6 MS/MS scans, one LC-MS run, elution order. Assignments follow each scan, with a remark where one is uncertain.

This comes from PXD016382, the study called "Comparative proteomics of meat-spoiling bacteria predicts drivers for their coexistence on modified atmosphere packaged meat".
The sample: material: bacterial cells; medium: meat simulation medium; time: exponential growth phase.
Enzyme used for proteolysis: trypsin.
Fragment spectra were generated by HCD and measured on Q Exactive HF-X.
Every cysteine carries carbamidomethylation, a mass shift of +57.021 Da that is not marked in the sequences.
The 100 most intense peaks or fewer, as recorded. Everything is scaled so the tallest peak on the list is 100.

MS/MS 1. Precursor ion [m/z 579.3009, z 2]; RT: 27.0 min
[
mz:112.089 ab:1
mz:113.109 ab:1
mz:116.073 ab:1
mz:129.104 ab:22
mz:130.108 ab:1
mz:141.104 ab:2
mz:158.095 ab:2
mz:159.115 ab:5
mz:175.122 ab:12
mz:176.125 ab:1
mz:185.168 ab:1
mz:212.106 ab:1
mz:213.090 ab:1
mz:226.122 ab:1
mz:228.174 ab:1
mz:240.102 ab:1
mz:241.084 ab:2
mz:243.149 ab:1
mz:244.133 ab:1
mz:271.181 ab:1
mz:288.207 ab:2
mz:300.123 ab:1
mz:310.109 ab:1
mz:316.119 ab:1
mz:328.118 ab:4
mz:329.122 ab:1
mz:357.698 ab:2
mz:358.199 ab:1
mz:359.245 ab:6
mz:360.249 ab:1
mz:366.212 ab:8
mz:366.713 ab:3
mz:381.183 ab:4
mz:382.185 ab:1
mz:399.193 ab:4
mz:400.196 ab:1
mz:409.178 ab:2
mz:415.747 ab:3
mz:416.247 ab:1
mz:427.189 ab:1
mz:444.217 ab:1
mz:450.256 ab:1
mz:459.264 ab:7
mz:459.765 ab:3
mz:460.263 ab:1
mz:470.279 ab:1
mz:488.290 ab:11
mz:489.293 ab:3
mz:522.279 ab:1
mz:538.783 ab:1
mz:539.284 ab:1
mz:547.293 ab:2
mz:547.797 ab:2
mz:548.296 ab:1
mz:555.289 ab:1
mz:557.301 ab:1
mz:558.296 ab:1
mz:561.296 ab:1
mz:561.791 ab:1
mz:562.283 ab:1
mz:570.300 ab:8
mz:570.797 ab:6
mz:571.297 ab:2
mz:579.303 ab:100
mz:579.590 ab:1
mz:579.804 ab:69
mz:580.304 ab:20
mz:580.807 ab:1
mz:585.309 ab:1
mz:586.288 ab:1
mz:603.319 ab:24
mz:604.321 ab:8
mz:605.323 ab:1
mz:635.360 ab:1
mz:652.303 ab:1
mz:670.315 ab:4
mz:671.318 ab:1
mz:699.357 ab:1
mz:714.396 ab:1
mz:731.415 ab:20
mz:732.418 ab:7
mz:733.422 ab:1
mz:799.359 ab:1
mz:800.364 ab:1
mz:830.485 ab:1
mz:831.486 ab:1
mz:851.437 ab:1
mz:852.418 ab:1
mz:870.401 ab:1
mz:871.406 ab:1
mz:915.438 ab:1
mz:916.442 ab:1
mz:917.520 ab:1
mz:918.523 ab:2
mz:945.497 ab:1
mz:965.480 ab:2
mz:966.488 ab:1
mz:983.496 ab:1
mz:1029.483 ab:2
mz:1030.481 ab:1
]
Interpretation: no peptide assigned

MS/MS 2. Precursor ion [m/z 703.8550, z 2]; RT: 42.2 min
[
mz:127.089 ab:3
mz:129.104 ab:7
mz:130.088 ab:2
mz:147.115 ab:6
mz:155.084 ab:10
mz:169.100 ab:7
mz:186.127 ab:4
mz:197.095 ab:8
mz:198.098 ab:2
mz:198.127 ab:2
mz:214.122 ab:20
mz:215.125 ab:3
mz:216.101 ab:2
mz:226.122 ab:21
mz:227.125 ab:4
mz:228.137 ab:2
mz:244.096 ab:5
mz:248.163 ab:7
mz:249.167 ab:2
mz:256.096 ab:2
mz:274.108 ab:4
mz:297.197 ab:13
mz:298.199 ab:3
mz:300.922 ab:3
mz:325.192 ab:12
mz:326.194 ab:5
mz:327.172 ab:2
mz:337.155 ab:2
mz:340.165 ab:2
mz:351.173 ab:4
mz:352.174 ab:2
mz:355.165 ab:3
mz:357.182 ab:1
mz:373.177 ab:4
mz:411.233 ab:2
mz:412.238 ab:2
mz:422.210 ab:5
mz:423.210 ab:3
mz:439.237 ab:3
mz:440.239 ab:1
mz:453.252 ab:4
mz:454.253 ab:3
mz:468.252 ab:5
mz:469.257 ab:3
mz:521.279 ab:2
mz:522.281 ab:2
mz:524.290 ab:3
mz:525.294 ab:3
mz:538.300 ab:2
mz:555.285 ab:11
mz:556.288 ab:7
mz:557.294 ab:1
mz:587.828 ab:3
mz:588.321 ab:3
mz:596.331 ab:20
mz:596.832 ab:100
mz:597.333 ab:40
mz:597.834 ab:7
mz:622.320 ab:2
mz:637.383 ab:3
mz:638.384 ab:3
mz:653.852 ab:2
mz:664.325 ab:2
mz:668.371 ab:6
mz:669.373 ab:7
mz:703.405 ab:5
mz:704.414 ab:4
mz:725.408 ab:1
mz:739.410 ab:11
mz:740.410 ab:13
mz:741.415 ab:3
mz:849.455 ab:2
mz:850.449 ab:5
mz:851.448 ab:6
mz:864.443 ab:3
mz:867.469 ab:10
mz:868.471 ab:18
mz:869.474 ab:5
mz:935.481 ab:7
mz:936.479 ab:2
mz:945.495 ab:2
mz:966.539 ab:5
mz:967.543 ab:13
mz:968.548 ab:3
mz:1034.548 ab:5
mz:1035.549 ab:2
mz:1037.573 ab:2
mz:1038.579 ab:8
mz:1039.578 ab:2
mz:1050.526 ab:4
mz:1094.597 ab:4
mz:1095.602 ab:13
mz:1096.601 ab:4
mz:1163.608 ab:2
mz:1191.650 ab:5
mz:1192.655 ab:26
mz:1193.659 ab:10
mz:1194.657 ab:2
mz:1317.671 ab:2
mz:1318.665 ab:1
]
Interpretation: NEISNNLYHFR
Match probability: 0.55
Ions assigned:
* 622.320 = y4
* 849.455 = y6 +NL
* 1050.526 = y8 +SN
* 1163.608 = y9 +I
* 244.096 = b2 +NE
* 357.182 = b3 +I
* 216.101 = a2

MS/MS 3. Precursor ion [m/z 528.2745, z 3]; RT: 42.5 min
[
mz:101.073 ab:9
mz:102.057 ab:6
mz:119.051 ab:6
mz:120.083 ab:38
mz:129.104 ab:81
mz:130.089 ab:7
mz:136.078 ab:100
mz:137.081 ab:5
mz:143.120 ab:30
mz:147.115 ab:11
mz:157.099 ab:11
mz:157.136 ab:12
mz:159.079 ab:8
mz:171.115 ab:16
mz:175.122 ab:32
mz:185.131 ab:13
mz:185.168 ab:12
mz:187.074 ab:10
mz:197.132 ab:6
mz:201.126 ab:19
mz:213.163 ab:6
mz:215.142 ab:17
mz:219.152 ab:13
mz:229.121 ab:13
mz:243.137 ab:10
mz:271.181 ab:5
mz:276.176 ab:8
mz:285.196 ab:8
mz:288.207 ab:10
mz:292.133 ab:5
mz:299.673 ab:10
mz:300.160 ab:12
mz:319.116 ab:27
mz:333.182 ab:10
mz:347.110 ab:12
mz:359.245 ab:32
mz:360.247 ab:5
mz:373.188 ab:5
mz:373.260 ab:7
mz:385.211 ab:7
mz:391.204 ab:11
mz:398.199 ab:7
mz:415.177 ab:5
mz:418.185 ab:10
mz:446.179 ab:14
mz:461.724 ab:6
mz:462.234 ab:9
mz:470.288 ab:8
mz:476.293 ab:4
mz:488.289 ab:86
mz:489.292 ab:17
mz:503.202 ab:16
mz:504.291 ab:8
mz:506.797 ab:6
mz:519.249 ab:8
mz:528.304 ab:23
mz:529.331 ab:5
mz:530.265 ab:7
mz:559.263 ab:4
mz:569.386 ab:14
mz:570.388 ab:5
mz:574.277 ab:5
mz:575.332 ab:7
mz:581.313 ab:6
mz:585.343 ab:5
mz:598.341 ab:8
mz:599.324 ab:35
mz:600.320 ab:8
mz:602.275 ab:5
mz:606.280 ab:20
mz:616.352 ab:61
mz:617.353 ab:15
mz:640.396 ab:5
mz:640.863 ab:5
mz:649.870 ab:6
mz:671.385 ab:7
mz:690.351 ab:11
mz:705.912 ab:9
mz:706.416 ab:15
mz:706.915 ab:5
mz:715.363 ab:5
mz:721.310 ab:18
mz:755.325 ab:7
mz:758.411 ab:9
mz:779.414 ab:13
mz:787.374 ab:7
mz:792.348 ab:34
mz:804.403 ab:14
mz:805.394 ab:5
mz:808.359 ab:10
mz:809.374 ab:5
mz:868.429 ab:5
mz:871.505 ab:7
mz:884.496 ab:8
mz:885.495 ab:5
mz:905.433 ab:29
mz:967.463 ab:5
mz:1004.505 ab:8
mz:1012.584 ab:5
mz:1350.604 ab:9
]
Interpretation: FKDIADNYQEALR
Match probability: 0.99
Formula: C70H107N19O23
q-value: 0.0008
Ions assigned:
* 175.122 = y1 +R
* 288.207 = y2 +L
* 359.245 = y3 +A
* 488.289 = y4 +E
* 616.352 = y5 +Q
* 779.414 = y6 +Y
* 276.176 = b2 +FK
* 391.204 = b3 +D
* 504.291 = b4 +I
* 575.332 = b5 +A
* 690.351 = b6 +D
* 804.403 = b7 +N
* 967.463 = b8 +Y
* 271.181 = y2-NH3
* 598.341 = y5-H2O
* 599.324 = y5-NH3
* 299.673 = y5-H2O^2+
* 373.188 = b3-H2O
* 787.374 = b7-NH3
* 476.293 = a4
* 300.160 = int. DIA
* 101.073 = imm(Q)
* 102.057 = imm(E)
* 120.083 = imm(F)
* 136.078 = imm(Y)
* 137.081 = imm(Y) M+1
* 360.247 = y3 M+1
* 489.292 = y4 M+1
* 617.353 = y5 M+1

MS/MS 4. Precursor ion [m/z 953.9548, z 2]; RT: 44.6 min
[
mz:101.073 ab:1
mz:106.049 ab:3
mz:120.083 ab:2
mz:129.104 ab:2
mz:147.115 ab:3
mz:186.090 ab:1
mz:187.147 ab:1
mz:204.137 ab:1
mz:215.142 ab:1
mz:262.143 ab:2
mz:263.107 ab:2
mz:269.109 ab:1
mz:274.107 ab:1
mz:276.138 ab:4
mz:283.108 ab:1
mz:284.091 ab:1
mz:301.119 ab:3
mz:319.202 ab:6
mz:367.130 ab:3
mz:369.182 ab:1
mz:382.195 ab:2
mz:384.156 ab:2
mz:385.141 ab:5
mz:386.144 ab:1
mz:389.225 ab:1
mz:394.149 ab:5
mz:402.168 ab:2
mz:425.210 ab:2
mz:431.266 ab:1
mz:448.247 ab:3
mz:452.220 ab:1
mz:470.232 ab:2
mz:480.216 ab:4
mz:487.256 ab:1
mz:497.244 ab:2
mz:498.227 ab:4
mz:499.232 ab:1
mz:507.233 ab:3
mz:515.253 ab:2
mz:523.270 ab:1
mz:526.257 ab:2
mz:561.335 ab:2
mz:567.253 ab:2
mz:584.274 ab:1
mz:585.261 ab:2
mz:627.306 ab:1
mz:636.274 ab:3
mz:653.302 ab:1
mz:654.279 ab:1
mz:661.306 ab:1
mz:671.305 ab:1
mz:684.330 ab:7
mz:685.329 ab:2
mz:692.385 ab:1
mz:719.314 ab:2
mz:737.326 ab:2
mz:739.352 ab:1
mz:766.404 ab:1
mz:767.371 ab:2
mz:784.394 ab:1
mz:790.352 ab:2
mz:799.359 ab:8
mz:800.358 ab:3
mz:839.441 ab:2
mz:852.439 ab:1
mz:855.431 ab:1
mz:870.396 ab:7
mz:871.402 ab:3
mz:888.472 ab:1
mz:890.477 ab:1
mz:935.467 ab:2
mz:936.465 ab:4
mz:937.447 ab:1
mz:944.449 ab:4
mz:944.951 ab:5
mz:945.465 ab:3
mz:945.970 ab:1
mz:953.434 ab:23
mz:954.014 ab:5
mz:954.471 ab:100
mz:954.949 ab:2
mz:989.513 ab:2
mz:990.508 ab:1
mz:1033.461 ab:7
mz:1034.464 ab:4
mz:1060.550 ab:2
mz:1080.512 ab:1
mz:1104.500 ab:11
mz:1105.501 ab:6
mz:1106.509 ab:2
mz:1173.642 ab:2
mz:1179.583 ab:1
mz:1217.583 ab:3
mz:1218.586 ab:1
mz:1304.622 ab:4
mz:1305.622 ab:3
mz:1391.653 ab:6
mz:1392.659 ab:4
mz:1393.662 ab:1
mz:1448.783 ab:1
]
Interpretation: QGDTLSSIAYAN[Deamidated]GTTYDK selected as M+1
Match probability: 0.90
Formula: C81H124N20O33
Ions assigned:
* 147.115 = y1 +K
* 262.143 = y2 +D
* 425.210 = y3 +Y
* 526.257 = y4 +T
* 627.306 = y5 +T
* 684.330 = y6 +G
* 799.359 = y7 +N[Deamidated]
* 870.396 = y8 +A
* 1033.461 = y9 +Y
* 1104.500 = y10 +A
* 1217.583 = y11 +I
* 1304.622 = y12 +S
* 1391.653 = y13 +S
* 186.090 = b2 +QG
* 301.119 = b3 +D
* 402.168 = b4 +T
* 515.253 = b5 +L
* 129.104 = y1-H2O
* 283.108 = b3-H2O
* 284.091 = b3-NH3
* 384.156 = b4-H2O
* 385.141 = b4-NH3
* 497.244 = b5-H2O
* 498.227 = b5-NH3
* 584.274 = b6-H2O
* 585.261 = b6-NH3
* 671.305 = b7-H2O
* 784.394 = b8-H2O
* 855.431 = b9-H2O
* 101.073 = a1
* 487.256 = a5
* 944.449 = parent-H2O^2+
* 187.147 = int. TL-CO
* 215.142 = int. TL
* 274.107 = int. GDT
* 386.144 = b4-NH3 M+1
* 499.232 = b5-NH3 M+1
* 685.329 = y6 M+1
* 800.358 = y7 M+1
* 871.402 = y8 M+1
* 944.951 = parent-H2O^2+ M+1
* 1034.464 = y9 M+1
* 1105.501 = y10 M+1
* 1106.509 = y10 M+2
* 1218.586 = y11 M+1
* 1305.622 = y12 M+1
* 1392.659 = y13 M+1
* 1393.662 = y13 M+2

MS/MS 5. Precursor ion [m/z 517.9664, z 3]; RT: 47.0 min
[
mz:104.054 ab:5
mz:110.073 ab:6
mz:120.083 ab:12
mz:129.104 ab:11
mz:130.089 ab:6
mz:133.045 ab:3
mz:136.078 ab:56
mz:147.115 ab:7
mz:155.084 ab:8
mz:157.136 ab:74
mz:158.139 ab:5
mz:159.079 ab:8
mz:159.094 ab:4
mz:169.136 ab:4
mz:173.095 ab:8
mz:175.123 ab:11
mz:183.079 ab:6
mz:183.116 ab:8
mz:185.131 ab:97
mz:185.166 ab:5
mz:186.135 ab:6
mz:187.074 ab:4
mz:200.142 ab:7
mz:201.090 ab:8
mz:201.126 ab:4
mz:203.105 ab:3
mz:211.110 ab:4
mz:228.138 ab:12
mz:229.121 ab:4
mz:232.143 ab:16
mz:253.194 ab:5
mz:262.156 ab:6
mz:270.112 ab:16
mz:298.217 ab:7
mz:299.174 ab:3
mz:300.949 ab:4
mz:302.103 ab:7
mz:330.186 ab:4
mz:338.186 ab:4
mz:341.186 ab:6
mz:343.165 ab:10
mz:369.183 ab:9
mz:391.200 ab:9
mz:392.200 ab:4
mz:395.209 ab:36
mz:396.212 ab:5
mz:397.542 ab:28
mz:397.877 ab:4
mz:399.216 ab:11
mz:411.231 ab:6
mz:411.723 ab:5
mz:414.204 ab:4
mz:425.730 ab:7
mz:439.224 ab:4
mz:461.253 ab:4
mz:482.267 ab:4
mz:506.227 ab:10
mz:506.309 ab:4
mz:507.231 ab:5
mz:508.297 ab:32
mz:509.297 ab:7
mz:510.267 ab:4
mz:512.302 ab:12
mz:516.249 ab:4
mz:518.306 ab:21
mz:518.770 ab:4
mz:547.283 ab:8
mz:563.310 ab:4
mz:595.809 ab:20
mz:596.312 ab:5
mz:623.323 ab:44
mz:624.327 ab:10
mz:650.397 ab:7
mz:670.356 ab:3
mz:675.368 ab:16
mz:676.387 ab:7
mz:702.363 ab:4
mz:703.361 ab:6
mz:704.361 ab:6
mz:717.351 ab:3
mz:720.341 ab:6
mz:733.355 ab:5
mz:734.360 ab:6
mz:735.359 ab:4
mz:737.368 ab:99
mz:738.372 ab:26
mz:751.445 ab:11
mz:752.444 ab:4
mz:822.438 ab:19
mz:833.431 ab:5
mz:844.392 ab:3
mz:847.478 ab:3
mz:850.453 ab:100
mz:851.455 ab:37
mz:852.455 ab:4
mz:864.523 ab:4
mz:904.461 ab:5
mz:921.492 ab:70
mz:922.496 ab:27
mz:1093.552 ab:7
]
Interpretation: TTKPVCITYNLLK selected as M+1
Match probability: 0.55
Ions assigned:
* 147.115 = y1 +K
* 650.397 = y5
* 751.445 = y6 +T
* 864.523 = y7 +I
* 203.105 = b2 +TT
* 129.104 = y1-H2O
* 130.089 = y1-NH3
* 411.231 = b4-NH3
* 133.045 = imm(C(cam))
* 136.078 = imm(Y)
* 752.444 = y6 M+1

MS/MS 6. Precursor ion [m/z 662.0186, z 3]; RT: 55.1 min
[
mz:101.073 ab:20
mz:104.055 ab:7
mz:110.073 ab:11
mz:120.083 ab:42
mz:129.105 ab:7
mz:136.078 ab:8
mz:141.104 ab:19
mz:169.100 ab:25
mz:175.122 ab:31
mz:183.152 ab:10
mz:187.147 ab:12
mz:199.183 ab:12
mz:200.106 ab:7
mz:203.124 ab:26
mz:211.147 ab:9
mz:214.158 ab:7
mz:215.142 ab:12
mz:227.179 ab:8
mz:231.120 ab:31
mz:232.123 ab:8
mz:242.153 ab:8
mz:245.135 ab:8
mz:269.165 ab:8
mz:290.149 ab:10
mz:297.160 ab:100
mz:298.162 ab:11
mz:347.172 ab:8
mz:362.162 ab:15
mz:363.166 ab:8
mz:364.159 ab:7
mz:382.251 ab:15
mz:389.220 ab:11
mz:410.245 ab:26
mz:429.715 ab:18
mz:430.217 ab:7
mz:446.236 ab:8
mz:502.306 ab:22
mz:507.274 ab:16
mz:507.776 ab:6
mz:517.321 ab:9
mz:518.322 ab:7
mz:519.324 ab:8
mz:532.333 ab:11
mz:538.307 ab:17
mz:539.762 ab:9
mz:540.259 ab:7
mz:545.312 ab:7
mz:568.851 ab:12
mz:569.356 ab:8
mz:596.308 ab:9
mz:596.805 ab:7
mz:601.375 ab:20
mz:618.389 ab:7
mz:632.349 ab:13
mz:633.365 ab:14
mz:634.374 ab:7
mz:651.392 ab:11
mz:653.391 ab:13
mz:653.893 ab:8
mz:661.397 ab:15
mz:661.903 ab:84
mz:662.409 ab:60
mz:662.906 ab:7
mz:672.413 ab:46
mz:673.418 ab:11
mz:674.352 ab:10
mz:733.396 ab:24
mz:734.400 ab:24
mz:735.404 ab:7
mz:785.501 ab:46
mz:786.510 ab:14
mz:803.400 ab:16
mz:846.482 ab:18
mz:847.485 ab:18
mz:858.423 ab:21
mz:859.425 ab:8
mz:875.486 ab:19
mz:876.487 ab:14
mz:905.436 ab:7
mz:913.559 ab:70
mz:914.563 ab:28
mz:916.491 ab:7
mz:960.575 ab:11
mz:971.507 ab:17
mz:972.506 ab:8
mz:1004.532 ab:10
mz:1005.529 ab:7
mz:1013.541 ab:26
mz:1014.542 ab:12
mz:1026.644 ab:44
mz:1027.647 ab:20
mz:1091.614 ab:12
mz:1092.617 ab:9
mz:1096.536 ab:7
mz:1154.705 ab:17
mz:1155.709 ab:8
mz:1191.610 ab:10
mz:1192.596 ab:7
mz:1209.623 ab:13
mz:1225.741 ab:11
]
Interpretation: PIHD[Dehydrated]GIQDLPLEEVVGDR
Match probability: 0.75
Could also be: PIHDGIQD[Dehydrated]LPLEEVVGDR (confidence 0.10)
Ions assigned under the best match:
* 175.122 = y1 +R
* 290.149 = y2 +D
* 347.172 = y3 +G
* 545.312 = y5 +VV
* 674.352 = y6 +E
* 803.400 = y7 +E
* 916.491 = y8 +L
* 1013.541 = y9 +P
* 507.274 = y9^2+
* 211.147 = b2 +PI
* 858.423 = b8
* 429.715 = b8^2+
* 971.507 = b9 +L
* 733.396 = y13-NH3^2+
* 183.152 = a2
* 101.073 = imm(Q)
* 110.073 = imm(H)
* 430.217 = b8^2+ M+1
* 507.776 = y9^2+ M+1
* 859.425 = b8 M+1
* 972.506 = b9 M+1
* 1014.542 = y9 M+1